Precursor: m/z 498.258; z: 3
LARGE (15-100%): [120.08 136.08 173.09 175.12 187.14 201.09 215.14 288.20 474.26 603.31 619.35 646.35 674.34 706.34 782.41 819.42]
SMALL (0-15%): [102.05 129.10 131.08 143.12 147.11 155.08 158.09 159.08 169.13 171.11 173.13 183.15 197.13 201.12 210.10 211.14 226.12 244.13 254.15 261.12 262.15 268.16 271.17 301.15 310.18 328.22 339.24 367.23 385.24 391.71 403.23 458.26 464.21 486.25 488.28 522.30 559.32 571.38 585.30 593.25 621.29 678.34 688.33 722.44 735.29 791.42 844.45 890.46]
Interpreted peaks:
y1 +R	175.12
y2 +L	288.20
y3 +D	403.23
y4 +A	474.26
y5 +E	603.31
y6 +A	674.34
y8 +GI	844.45
b2 +KD	244.13
b4 +EI	486.25
b6 +YG	706.34
b7 +I	819.42
b8 +A	890.46
y1-17	158.09
y2-17	271.17
y5-18	585.30
b2-18	226.12
b6-18	688.33
a4	458.26
a6	678.34
a7	791.42
internal-GI-28	143.12
internal-GI	171.11
internal-AE-28	173.09
internal-AE	201.09
immonium E	102.05
immonium Y	136.08
Candidate: KDEIYGIAEADLR, very strong, 99%
Chemical formula: C65H105N17O23
Share of listed intensity explained: 58%
Cleavages seen: 10 of 12
Precursor neutral mass: 1491.752 Da
Residues the ladder does not order: K1-D2, E3-I4

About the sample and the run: Taxonomy: Actinia fragacea. Sample conditions: extract: SDT buffer protein extract, trypsin digest. The proteins had been digested by trypsin. Fragmentation: HCD; instrument: Q Exactive HF.